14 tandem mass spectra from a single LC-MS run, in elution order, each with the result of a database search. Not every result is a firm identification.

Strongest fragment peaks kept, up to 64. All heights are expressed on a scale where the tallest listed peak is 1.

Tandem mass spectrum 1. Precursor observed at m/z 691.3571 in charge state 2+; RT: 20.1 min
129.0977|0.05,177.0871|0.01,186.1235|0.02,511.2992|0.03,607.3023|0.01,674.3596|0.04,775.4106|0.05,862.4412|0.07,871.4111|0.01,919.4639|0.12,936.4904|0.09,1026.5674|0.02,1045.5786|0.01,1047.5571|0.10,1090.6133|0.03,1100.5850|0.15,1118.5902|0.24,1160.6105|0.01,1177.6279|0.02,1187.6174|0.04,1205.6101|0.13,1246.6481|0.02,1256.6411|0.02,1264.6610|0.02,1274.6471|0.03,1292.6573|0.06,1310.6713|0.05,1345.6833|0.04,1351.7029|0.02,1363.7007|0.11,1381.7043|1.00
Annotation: y2 +SA 177.09, y7 607.30, y9 +YT 871.41, b5 511.30, b6 +Y 674.36, b7 +T 775.41, b8 +S 862.44, b9 +G 919.46, b10 +K 1047.56, b11 +A 1118.59, b12 +S 1205.61, b13 +S 1292.66, b11-H2O 1100.59, b12-H2O 1187.62, b13-H2O 1274.65, a12 1177.63, a13 1264.66, precursor 1381.70, int GK 186.12
Leading candidate: SPRAVYTSGKASSA
Confidence: secure
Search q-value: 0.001

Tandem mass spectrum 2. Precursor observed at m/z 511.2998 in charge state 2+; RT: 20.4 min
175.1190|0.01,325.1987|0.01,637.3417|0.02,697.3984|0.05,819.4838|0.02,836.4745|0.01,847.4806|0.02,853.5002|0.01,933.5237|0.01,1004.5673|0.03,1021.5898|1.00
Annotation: y1 +R 175.12, y7 697.40, y8 +R 853.50, b3 +APR 325.20, b7 637.34, b9 +PI 847.48, y8-NH3 836.47, y9-NH3 933.52, a9 819.48, precursor 1021.59
Leading candidate: APRPASGPIR
Confidence: probable
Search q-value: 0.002

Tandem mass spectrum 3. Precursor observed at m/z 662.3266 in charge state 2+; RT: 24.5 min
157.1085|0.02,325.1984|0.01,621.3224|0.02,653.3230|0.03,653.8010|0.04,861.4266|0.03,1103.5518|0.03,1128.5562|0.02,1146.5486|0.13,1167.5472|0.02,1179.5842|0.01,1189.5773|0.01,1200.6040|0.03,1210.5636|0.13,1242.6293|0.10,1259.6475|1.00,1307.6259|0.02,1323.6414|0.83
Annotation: y10 1167.55, b3 +RPA 325.20, y10-CH4SO 1103.55, b10-CH4SO 1128.56, precursor-H2O(2+) 653.32, precursor-NH3(2+) 653.80, precursor 1323.64
Leading candidate: RPAASENYM[+15.9949]RL
Confidence: uncertain

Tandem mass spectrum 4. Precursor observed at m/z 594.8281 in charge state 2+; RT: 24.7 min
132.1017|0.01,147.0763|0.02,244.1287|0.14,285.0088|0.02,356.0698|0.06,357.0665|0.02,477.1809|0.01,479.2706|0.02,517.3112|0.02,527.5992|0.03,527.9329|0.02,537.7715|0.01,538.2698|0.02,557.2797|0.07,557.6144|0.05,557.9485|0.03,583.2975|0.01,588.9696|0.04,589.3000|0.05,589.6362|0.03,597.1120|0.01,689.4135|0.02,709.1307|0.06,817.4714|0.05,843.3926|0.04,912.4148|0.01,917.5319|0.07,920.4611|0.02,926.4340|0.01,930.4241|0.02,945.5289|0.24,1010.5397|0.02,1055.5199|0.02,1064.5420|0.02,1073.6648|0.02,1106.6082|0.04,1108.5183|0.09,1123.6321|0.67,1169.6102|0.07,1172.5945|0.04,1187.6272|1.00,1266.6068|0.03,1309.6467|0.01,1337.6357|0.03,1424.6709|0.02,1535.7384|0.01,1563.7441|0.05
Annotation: y1 +Q 147.08, y2 +P 244.13, b4 479.27, b6 +PI 689.41, b7 +Q 817.47, b8 +Q 945.53, a8 917.53
Leading candidate: RPPQPIQQPQ
Confidence: probable
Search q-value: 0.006

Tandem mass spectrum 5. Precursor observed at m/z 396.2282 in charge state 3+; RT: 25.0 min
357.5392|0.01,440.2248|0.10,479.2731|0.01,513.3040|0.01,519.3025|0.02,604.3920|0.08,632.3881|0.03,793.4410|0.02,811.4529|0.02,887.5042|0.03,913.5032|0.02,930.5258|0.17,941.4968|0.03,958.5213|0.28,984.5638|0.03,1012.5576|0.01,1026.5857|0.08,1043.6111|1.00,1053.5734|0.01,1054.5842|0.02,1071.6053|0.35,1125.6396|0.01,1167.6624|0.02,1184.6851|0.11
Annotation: b4 440.22, b7 +KRS 811.45, b8 +F 958.52, b9 +I 1071.61, y9-H2O 1012.56, b7-H2O 793.44, b8-NH3 941.50, b9-NH3 1054.58, a8 930.53, a9 1043.61, int KRSF 519.30
Leading candidate: RPADKRSFIP
Confidence: probable
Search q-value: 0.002

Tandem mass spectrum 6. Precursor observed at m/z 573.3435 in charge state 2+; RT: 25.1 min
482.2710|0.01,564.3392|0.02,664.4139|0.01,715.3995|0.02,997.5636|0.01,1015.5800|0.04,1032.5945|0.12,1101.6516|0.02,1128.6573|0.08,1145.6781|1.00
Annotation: y5 664.41, y8 +PRD 1032.59, b4 482.27, y8-NH3 1015.58, b8-NH3 997.56, precursor-H2O(2+) 564.34, precursor 1145.68
Leading candidate: IPRDRKTFL
Confidence: probable
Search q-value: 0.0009

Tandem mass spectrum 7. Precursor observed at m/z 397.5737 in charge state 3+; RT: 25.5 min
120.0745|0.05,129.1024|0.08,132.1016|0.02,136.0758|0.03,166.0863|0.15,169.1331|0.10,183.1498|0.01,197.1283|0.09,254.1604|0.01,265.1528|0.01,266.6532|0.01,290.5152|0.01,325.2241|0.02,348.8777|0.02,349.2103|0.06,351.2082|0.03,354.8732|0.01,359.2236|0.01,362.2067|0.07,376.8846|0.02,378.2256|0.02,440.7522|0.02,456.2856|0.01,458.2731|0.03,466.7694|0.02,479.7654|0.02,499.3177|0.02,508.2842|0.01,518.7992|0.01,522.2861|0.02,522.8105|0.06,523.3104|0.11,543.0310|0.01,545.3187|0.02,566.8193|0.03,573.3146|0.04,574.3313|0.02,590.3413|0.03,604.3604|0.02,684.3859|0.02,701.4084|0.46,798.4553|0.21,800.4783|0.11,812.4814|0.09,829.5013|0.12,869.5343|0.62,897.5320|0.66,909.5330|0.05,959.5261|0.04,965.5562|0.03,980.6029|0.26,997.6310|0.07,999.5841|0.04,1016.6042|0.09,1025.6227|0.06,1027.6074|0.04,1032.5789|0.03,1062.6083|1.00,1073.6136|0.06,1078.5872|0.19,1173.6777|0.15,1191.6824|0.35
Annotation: y1 +F 166.09, y2 +V 265.15, y3 +P 362.21, y8 965.56, y9 +P 1062.61, y9(3+) 354.87, b4 545.32, b6 +GV 701.41, b6(2+) 351.21, b7 +K 829.50, b9 +PV 1025.62, b6-NH3 684.39, b7-NH3 812.48, b8-NH3 909.53, a9 997.63, int VKP 325.22, int PYRGV 573.31, Y immonium 136.08
Leading candidate: KPYRGVKPVF
Confidence: secure
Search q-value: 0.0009

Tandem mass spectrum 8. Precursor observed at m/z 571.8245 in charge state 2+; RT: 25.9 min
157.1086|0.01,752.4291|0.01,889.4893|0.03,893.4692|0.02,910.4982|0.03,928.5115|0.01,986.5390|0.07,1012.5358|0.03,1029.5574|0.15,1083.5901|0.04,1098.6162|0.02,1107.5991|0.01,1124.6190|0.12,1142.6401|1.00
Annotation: y6 752.43, y7 +H 889.49, y8 +P 986.54, b7 910.50, b7-NH3 893.47, precursor 1142.64
Leading candidate: RPHYSLRTL
Confidence: probable
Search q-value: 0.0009

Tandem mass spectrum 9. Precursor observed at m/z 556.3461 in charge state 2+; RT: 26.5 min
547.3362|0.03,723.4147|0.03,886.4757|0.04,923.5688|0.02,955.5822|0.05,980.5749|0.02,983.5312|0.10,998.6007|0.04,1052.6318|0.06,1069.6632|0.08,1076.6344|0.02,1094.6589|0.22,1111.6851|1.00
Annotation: y8 955.58, b7 923.57, b8 +G 980.57, precursor-H2O(2+) 547.34, precursor 1111.69
Leading candidate: RPFLPRRGL
Confidence: probable
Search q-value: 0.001

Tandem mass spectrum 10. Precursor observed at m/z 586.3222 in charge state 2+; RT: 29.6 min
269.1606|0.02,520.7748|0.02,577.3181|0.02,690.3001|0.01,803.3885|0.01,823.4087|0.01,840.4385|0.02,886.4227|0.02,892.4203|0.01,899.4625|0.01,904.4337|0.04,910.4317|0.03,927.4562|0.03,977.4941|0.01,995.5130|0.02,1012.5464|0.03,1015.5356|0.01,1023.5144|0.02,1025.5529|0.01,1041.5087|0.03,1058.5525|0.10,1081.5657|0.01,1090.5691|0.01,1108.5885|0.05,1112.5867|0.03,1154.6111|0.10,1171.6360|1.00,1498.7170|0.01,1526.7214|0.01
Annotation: y9 1015.54, b7 840.44, b8 +S 927.46, b9(2+) +L 520.77, b7-NH3 823.41, b8-NH3 910.43, b9-NH3 1023.51, a8 899.46, precursor-H2O(2+) 577.32, precursor 1171.64
Leading candidate: RPRMNANSLL
Confidence: probable
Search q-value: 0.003

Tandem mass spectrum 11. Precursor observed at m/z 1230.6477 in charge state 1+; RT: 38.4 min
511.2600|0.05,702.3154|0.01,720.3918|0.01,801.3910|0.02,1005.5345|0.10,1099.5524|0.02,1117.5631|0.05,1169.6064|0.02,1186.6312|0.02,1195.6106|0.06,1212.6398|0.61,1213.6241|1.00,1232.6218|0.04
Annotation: y6 720.39, y8 +RE 1005.53, b4 511.26, b9 1099.55, precursor-H2O 1212.64, precursor-NH3 1213.62
Leading candidate: QPREPQVYTL
Confidence: probable
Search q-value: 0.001

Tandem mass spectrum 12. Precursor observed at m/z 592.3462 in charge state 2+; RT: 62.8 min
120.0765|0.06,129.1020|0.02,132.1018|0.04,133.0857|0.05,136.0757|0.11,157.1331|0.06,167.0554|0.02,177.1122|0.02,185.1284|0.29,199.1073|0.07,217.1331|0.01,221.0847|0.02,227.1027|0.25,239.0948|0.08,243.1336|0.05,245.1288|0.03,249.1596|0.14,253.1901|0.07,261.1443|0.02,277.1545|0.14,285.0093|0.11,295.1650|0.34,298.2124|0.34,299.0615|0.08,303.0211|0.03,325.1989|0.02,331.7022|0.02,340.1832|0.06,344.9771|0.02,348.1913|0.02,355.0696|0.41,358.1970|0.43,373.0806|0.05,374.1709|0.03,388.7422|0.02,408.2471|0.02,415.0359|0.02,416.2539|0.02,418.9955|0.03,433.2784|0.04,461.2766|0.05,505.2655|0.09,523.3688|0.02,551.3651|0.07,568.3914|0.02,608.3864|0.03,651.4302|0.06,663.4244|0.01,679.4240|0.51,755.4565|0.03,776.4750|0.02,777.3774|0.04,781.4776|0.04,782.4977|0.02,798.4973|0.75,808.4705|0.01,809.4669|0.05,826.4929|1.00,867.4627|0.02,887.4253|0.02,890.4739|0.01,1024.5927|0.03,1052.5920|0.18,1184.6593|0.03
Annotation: y1 +L 132.10, y2 +E 261.14, y3 +P 358.20, y4 +F 505.27, b3 +APR 325.20, b5 +LL 551.37, b6 +Q 679.42, b7 +F 826.49, b9 +PE 1052.59, y2-H2O 243.13, y3-H2O 340.18, b6-NH3(2+) 331.70, b7-NH3 809.47, a5 523.37, a6 651.43, a7 798.50, a9 1024.59, int FPE 374.17, int PRLLQ 608.39, int PRLLQF 755.46
Leading candidate: APRLLQFPEL
Confidence: secure
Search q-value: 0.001

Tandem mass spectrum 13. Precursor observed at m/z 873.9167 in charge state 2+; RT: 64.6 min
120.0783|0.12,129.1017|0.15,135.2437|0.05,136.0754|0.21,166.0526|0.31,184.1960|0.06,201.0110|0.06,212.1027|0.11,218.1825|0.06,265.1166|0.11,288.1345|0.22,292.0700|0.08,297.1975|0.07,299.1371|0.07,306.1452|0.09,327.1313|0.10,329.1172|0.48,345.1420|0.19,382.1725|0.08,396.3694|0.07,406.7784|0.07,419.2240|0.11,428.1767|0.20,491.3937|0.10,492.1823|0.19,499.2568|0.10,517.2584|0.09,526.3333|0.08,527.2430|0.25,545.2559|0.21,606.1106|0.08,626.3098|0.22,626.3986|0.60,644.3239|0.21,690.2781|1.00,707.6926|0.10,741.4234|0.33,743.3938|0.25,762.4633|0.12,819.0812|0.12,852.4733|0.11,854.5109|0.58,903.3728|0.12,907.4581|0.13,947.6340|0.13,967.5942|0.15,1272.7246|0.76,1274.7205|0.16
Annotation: y1 +M[+15.9949] 166.05, y2 +Y 329.12, y3 +Y 492.18, y5 +PT 690.28, b3 +TDQ 345.14, b5 +TV 545.26, b6 +V 644.32, b7 +V 743.39, y2-CH4SO 265.12, b3-H2O 327.13, b4-H2O 428.18, b5-H2O 527.24, b6-H2O 626.31, a5 517.26, int NP 212.10, int SNP 299.14, Y immonium 136.08
Leading candidate: TDQTVVVLSNPTYYM[+15.9949]
Confidence: secure
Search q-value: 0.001

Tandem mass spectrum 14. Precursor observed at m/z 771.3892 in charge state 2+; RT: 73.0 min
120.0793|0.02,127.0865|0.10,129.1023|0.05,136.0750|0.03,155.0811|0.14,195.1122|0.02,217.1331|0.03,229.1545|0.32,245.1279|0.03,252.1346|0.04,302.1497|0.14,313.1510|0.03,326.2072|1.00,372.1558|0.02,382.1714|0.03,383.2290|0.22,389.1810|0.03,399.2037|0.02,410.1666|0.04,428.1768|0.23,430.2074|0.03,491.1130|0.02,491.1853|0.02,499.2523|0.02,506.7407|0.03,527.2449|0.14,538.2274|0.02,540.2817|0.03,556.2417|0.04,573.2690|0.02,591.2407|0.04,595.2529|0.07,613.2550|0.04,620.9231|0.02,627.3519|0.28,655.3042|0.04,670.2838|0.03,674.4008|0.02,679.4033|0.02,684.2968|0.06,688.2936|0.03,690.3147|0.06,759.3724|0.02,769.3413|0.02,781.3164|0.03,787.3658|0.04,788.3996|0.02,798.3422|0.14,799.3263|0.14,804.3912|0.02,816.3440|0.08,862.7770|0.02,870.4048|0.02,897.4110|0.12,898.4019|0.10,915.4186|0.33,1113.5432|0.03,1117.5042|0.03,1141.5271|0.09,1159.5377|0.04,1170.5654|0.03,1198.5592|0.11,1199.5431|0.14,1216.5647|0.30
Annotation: y2 +PL 229.15, y3 +P 326.21, y4 +G 383.23, y6 +PF 627.35, b3 +QPY 389.18, b5 +PS 573.27, b8 +GAD 816.34, b9 +V 915.42, b11 +PF 1159.54, b12 +G 1216.56, b3-NH3 372.16, b5-NH3 556.24, b6-NH3 613.26, b7-NH3 684.30, b8-H2O 798.34, b8-NH3 799.33, b9-H2O 897.41, b9-NH3 898.40, b11-H2O 1141.53, b12-H2O 1198.56, b12-NH3 1199.54, int GP-CO 127.09, int GP 155.08, int PP 195.11, int PF-CO 217.13, int PF 245.13, int GPP 252.13, int PFG 302.15, int PSGA 313.15, int PFGP 399.20, int PSGAD 428.18, int PSGADV 527.24, F immonium 120.08, Y immonium 136.08
Leading candidate: QPYPSGADVPFGPPL
Confidence: secure
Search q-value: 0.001

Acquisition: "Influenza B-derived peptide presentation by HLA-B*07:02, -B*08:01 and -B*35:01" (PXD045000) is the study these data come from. The analysed material came from Homo sapiens. Sample details: strain: C1R.B*07:02; material: B-lymphoblastoid cells; genotype: transfected with HLA-B*07:02; treatment: uninfected; extract: HLA class I peptides immunopurified with W6/32 antibody; fraction: pool 6. No protease digestion was performed before the peptides were measured. Instrument: Q Exactive.